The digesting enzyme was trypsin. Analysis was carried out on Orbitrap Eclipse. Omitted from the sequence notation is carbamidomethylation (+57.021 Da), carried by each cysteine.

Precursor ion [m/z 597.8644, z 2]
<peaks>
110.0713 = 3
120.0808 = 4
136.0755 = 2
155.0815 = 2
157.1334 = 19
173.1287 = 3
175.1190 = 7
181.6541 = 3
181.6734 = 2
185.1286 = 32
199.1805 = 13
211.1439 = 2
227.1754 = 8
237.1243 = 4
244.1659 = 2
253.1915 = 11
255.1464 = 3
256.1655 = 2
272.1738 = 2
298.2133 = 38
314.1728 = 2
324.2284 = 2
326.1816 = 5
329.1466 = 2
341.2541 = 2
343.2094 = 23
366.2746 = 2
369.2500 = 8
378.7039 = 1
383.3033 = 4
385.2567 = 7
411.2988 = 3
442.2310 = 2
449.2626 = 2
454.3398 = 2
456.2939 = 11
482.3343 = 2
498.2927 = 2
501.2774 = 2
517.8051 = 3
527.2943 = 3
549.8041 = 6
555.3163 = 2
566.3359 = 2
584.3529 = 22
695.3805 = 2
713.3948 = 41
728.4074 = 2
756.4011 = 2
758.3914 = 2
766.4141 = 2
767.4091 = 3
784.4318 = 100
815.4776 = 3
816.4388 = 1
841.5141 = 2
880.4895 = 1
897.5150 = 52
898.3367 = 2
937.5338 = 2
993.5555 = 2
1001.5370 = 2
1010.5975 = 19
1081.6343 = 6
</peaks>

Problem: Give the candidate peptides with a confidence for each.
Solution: LALLAEQLPAR - 0.98

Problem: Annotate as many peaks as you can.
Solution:
m/z 784.43: y7
m/z 897.52: y8
m/z 713.39: y6
m/z 298.21: b3
m/z 185.13: b2
m/z 343.21: y3
m/z 584.35: y5
m/z 157.13: a2
m/z 1010.60: y9
m/z 199.18: internal LL-CO
m/z 456.29: y4
m/z 227.18: internal LL
m/z 369.25: internal ALLA
m/z 175.12: y1
m/z 1081.63: y10
m/z 326.18: y3-NH3
m/z 383.30: a4
m/z 411.30: b4
m/z 767.41: y7-NH3
m/z 314.17: internal LAE
m/z 442.23: internal LAEQ
m/z 329.15: internal AEQ
m/z 449.26: y8++
m/z 482.33: b5
m/z 211.14: internal LP
m/z 454.34: a5
m/z 695.38: y6-H2O
m/z 766.41: y7-H2O
m/z 880.49: y8-NH3

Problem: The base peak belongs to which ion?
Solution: For m/z 784.4318, the assignment is y7: the last 7 residues (AEQLPAR), charge 1+.

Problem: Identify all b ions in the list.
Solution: b2, b3, b4 and b5.